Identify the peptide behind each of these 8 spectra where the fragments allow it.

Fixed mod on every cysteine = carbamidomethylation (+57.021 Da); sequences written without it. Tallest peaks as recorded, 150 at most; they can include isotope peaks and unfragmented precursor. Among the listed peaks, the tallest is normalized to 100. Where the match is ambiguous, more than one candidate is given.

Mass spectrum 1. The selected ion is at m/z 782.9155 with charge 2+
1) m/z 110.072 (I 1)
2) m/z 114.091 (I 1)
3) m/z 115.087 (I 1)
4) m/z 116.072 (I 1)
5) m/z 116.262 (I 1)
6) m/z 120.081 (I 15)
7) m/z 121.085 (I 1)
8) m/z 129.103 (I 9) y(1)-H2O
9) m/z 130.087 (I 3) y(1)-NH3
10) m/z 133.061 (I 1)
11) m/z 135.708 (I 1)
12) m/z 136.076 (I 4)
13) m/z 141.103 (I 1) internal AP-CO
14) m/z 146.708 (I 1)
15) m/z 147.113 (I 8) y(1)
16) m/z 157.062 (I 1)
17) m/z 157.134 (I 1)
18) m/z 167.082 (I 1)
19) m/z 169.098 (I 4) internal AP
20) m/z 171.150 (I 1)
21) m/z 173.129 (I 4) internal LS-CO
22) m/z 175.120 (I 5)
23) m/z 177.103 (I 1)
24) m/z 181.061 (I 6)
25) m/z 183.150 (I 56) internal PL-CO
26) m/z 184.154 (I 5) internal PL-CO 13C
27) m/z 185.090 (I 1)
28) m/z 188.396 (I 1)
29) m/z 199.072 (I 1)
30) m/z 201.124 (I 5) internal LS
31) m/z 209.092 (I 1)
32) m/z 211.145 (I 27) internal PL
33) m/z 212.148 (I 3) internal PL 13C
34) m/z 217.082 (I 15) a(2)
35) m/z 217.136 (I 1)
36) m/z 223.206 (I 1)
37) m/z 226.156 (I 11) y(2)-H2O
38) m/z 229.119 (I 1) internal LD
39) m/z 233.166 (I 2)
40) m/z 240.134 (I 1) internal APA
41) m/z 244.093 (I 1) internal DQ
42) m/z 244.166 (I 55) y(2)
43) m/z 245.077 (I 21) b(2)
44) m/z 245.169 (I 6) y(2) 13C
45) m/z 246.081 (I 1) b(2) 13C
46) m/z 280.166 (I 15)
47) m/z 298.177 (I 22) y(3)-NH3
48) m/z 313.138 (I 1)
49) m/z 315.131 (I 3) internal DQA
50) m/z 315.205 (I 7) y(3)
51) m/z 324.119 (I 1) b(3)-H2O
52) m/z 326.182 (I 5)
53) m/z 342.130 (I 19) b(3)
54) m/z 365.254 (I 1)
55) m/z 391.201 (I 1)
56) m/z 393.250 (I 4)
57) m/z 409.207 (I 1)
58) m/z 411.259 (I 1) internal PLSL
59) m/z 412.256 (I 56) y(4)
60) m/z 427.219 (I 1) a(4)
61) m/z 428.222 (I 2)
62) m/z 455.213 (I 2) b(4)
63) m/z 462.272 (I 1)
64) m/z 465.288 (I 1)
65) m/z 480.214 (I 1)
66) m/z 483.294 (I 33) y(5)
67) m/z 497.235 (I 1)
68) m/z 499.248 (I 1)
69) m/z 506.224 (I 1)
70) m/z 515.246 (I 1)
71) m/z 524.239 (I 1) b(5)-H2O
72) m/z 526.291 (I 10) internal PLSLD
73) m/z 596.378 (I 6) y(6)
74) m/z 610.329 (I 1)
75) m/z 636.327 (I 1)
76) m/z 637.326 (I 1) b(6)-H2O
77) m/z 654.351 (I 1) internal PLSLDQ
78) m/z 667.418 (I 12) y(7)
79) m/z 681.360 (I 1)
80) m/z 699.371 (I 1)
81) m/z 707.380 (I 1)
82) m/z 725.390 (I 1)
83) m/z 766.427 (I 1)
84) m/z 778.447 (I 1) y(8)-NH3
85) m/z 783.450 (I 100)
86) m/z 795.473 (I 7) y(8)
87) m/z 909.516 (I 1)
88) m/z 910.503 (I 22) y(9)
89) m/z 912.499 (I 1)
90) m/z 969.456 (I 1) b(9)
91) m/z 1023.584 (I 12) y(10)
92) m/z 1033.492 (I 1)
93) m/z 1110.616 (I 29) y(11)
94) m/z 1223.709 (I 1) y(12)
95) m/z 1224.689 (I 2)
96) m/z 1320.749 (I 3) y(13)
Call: DEPLSLDQALAPAPK (confidence 99%)

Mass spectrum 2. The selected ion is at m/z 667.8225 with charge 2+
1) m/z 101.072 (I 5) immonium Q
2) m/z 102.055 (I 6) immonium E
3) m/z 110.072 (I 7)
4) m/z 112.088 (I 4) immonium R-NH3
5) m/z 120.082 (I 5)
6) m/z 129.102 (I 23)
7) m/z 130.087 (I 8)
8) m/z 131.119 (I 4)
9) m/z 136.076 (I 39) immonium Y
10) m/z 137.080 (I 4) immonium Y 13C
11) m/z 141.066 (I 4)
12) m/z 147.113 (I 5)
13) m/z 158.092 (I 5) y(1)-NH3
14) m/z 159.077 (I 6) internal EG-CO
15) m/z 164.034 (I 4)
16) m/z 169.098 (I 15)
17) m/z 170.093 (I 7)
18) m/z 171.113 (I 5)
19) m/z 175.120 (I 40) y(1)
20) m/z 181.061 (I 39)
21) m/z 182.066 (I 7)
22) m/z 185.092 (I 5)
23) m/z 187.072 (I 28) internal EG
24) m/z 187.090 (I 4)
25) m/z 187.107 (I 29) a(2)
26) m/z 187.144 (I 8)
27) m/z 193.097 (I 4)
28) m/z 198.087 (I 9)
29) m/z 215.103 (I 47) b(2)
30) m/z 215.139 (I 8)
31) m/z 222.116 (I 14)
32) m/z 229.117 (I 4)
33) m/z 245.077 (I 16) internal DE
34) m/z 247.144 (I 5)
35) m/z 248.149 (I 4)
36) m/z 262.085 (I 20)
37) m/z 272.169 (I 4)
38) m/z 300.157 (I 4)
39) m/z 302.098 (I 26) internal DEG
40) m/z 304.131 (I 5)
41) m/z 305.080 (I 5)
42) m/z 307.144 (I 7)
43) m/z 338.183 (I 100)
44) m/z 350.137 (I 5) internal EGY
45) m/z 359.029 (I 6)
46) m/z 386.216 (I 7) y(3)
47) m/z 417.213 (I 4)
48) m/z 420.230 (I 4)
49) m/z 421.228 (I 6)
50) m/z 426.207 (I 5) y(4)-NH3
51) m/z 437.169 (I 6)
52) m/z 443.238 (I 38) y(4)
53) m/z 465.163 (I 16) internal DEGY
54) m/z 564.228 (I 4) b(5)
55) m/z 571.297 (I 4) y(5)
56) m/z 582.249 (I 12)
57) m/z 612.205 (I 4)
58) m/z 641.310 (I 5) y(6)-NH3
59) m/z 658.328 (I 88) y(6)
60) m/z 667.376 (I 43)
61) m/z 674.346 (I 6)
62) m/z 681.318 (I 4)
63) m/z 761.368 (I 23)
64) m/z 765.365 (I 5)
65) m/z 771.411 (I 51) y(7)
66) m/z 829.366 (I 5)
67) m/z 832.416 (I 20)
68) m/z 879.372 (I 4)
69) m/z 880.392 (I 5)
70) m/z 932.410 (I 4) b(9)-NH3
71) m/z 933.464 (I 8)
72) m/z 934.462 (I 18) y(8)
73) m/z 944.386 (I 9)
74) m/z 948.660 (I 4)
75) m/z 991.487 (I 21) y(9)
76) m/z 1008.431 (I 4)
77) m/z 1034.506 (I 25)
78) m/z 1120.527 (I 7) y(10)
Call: VDEGYISQGPNR (confidence 99%)

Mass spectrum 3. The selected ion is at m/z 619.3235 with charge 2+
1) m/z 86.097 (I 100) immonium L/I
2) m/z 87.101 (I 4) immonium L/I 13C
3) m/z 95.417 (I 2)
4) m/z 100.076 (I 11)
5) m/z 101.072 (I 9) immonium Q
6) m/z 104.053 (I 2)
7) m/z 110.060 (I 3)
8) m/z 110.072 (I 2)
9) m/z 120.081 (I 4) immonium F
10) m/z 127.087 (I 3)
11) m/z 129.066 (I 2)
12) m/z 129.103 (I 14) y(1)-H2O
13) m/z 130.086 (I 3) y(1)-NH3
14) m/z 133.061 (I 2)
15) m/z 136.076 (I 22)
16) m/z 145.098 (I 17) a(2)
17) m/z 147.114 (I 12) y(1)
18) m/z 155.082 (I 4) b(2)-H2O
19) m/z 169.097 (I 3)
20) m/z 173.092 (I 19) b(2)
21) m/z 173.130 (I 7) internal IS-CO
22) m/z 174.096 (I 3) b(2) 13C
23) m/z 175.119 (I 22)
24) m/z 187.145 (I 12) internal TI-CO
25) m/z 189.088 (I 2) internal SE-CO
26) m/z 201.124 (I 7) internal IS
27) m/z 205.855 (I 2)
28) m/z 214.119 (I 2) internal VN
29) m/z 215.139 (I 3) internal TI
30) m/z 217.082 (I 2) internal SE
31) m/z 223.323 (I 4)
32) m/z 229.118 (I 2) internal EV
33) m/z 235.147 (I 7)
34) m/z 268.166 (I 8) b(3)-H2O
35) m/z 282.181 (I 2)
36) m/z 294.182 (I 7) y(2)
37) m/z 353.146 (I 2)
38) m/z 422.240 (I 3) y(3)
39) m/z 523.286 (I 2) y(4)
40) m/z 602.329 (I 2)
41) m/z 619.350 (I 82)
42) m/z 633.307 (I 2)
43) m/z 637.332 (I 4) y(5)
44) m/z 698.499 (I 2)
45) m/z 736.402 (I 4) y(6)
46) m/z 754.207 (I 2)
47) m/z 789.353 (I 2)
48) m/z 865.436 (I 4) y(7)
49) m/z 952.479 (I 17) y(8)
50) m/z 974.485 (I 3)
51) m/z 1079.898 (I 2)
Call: ATISEVNTQFK (confidence 99%)

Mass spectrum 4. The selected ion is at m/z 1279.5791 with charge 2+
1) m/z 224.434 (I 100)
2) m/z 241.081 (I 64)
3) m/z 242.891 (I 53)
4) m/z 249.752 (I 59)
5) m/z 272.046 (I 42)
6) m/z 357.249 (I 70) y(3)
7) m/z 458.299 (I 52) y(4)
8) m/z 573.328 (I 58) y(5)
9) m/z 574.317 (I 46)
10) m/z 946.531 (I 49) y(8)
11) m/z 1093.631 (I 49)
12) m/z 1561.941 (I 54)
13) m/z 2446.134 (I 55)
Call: LDDEEEDAAQFSDFPYIDTPIK (confidence 60%)

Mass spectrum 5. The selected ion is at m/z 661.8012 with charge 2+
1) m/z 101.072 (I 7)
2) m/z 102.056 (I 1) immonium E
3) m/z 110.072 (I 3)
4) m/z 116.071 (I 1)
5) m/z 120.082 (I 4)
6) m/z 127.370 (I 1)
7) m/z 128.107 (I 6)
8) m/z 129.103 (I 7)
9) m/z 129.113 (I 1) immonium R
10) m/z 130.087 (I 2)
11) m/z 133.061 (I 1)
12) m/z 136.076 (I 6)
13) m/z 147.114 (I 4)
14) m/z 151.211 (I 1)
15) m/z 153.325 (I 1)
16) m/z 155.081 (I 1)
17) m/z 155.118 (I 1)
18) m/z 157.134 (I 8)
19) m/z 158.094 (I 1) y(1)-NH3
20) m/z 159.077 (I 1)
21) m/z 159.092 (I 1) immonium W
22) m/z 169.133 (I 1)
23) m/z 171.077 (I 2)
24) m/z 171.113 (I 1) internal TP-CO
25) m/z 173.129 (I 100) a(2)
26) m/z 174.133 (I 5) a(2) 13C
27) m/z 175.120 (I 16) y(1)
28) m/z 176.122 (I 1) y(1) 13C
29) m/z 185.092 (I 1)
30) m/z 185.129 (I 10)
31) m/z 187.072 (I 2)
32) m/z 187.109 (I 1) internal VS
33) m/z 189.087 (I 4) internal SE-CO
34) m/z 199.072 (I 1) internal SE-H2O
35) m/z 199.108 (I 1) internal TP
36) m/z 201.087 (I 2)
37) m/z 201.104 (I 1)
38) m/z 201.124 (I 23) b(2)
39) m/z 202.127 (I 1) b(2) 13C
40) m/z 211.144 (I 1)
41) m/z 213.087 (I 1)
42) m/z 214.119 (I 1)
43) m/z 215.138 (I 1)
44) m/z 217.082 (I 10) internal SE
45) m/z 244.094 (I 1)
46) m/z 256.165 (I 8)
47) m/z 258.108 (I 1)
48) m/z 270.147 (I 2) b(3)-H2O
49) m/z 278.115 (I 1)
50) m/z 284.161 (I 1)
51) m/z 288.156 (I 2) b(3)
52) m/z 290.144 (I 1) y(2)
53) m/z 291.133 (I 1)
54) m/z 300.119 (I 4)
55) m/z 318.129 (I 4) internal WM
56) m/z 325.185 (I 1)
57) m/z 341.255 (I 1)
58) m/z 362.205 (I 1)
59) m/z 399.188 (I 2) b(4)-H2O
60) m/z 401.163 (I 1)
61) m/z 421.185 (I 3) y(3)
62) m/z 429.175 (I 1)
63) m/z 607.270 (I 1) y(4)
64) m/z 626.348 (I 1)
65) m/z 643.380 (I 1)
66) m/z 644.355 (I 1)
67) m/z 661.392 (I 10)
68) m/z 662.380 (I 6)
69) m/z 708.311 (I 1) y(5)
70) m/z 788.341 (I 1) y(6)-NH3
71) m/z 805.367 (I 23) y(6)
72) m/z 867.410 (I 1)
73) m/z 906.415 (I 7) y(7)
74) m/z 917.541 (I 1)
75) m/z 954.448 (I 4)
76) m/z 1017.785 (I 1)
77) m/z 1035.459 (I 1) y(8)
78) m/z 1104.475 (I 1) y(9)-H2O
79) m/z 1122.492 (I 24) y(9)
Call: TVSETPTWMDR (confidence 90%)

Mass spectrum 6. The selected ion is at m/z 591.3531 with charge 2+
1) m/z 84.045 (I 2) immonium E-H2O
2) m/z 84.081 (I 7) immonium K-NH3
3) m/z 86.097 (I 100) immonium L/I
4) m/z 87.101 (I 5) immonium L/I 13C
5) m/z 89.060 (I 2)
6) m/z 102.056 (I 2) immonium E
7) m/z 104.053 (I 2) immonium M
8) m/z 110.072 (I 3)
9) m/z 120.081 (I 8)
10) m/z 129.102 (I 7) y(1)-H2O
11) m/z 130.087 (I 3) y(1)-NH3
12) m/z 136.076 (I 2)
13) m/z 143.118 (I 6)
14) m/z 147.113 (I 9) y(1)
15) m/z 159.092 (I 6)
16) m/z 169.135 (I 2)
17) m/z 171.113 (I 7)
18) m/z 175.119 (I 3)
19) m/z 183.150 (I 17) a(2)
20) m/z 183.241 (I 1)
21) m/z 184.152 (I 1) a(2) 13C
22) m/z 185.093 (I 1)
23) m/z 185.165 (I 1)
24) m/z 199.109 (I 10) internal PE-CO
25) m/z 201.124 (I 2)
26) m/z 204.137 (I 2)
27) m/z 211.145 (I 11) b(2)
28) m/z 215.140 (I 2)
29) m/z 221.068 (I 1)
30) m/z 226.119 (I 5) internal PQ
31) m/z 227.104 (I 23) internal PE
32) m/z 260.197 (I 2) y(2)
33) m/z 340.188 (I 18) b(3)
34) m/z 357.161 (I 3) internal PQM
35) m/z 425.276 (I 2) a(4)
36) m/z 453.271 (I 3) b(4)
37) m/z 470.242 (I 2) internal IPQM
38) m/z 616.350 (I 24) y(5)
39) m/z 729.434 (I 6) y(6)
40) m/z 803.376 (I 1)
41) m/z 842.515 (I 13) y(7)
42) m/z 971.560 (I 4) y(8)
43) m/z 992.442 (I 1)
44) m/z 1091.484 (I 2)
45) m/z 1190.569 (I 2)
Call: IPEIIPQMLK (confidence 99%)

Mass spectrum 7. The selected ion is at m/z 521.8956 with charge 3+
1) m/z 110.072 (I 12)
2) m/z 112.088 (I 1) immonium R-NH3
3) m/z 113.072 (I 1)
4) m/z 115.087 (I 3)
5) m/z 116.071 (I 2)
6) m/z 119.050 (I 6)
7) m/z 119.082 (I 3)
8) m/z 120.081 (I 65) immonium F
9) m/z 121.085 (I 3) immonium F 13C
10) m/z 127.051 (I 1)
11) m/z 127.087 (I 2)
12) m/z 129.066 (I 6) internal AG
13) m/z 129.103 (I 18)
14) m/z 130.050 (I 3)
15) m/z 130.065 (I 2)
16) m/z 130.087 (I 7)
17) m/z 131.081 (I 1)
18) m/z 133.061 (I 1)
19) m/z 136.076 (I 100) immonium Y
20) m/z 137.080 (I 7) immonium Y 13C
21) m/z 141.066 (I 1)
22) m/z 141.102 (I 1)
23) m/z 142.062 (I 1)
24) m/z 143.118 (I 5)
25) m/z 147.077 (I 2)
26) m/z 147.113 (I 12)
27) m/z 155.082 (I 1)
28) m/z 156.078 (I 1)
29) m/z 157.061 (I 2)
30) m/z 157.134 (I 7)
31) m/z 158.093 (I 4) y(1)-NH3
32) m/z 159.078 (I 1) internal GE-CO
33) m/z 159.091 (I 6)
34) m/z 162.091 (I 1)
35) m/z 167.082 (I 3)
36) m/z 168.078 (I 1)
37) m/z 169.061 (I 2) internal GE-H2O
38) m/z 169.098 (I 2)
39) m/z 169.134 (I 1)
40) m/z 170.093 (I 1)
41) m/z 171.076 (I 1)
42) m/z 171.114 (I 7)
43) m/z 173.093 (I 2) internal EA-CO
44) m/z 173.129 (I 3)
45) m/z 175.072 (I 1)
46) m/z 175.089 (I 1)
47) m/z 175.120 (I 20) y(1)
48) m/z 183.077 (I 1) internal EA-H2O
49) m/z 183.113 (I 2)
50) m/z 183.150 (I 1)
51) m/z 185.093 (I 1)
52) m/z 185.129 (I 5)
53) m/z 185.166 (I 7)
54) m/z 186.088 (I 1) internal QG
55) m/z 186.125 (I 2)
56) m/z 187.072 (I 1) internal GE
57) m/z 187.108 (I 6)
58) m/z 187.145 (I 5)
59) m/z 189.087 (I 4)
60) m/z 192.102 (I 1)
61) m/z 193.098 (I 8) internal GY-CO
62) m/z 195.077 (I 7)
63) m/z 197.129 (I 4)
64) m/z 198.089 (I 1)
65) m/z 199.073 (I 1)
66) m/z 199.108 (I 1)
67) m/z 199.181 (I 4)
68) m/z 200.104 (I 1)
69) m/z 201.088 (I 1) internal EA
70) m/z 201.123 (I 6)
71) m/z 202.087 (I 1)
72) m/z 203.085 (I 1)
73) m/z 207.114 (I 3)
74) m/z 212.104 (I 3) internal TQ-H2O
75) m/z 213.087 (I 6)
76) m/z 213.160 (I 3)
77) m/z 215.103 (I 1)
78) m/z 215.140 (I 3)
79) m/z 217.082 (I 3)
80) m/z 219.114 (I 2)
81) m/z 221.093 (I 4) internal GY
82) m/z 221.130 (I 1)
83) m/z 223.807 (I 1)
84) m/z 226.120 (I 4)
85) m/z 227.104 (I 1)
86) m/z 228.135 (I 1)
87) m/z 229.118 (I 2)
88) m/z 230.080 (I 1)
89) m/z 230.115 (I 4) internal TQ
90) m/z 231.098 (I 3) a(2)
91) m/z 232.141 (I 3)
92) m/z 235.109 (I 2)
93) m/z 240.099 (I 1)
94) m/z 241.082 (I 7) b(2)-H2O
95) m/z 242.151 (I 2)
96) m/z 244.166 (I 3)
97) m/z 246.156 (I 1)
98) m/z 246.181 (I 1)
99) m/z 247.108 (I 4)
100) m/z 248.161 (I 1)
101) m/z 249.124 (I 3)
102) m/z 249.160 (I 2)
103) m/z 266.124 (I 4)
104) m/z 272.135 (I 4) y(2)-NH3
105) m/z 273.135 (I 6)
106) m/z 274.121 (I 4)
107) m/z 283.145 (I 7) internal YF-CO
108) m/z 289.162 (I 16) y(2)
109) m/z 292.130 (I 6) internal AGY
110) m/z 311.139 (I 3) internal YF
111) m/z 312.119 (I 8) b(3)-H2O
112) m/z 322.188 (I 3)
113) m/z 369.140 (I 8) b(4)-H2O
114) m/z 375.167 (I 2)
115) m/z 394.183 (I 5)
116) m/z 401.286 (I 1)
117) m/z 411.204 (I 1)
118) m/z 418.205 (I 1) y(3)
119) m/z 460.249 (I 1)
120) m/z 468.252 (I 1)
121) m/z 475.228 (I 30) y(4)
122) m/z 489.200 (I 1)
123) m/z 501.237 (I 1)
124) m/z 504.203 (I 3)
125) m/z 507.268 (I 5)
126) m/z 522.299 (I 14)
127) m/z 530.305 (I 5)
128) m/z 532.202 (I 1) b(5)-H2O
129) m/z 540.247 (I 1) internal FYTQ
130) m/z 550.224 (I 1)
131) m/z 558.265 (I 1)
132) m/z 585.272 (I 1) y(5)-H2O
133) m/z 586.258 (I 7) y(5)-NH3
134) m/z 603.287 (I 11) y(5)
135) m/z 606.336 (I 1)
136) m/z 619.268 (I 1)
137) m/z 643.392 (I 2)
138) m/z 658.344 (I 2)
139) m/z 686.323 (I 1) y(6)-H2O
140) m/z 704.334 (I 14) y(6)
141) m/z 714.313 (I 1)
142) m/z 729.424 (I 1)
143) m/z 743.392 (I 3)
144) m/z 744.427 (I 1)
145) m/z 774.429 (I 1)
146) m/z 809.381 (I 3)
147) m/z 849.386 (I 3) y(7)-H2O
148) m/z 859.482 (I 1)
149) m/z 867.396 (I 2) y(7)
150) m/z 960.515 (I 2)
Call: EEAGYFYTQGENR (confidence 99%)

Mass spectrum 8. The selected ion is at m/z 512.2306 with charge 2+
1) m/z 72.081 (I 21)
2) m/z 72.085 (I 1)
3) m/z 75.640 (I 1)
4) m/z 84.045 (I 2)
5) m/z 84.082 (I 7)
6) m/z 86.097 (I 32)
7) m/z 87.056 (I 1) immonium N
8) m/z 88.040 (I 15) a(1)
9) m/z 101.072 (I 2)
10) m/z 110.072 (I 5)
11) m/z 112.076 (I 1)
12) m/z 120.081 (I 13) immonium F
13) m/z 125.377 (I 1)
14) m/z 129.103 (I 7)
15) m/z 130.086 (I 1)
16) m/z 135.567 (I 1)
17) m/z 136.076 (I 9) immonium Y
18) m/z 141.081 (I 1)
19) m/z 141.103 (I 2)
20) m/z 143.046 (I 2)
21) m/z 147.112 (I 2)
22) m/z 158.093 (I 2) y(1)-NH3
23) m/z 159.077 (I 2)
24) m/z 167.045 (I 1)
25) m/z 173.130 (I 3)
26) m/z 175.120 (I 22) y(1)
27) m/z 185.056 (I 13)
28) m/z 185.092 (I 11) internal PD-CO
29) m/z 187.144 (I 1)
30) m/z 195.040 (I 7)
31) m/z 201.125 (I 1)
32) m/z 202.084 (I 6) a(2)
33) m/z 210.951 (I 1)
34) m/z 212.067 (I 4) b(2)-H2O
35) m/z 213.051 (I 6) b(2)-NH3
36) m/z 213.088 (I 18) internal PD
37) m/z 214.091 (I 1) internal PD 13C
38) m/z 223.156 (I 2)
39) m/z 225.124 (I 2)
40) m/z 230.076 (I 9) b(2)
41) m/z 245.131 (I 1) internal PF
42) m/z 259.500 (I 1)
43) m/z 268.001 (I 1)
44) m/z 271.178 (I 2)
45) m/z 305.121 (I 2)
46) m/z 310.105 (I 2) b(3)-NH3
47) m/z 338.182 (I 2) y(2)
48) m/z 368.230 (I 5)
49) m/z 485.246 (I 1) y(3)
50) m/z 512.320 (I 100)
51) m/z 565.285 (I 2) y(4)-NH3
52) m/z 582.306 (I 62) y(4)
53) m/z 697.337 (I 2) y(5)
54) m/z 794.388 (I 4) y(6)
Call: DNPDPFYR (confidence 99%)

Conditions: Organism: Sordaria macrospora. Proximity labeling (BioID) with a smaller miniTurboID biotin ligase was tested in the filamentous fungus Sordaria macrospora, using the STRIPAK interactor SCI1 as bait. Strains expressing SCI1-TurboID, SCI1-miniTurboID (complementing a sci1 deletion) or free TurboID (control) were grown in three biological replicates, and biotinylated proteins were enriched and identified by label-free LC-MS. The protease used was trypsin. Which instrument? Q Exactive HF. Charge deconvolution was applied to those fragments whose charge was readable.